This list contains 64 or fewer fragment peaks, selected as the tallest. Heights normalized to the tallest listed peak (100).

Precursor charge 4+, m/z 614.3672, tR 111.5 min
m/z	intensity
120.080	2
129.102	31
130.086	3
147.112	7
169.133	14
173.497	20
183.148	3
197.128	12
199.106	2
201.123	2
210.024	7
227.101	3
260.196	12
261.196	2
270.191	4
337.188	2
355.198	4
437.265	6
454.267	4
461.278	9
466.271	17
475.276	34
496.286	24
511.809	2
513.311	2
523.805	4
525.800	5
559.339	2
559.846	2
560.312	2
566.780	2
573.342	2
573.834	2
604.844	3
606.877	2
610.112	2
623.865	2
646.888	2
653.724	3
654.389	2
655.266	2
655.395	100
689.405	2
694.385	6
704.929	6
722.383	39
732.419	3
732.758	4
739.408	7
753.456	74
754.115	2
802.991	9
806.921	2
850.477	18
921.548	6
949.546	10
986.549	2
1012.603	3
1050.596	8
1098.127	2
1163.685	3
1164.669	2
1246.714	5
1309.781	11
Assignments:
129.102,y1-H2O
130.086,y1-NH3
147.112,y1
169.133,int(VP-CO)
197.128,int(VP)
199.106,int(PT)
201.123,int(TV)
227.101,int(PE)
260.196,y2
270.191,b2
337.188,int(PEK-H2O)
355.198,int(PEK)
437.265,y12^3
454.267,int(PEKV)
466.271,b8-H2O^2
475.276,b8^2
496.286,b4
523.805,b9^2
573.342,b10^2
610.112,prec-NH3^4
646.888,y12-NH3^2
653.724,y18^3
655.395,y12^2
689.405,b19^3
694.385,a6
704.929,y13^2
722.383,b6
732.419,b20^3
732.758,b20^3 isotope
753.456,y14^2
802.991,y15^2
850.477,b7
921.548,a8
949.546,b8
1012.603,y9
1098.127,b20^2
1309.781,y12
Leading candidate: RIPEPEKVPVPTVVRPSALELK, probability 99%
Mods: none; Error: +1.1 ppm; Matched intensity: 82%; Backbone bonds with an ion: 11 of 21; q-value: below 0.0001; Protein match: Formin-like protein 1 (Fmnl1, Q9JL26); Organism: Mus musculus; Measured neutral mass: 2453.440 Da; Residues whose order the peaks leave open: R1-I2, P3-E4, P5-E6, P11-V13, V14-L19

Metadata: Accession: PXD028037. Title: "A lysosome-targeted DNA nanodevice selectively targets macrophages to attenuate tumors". The biological material was derived from Mus musculus. Protein cleavage by trypsin. These are HCD spectra acquired on Orbitrap Fusion Lumos.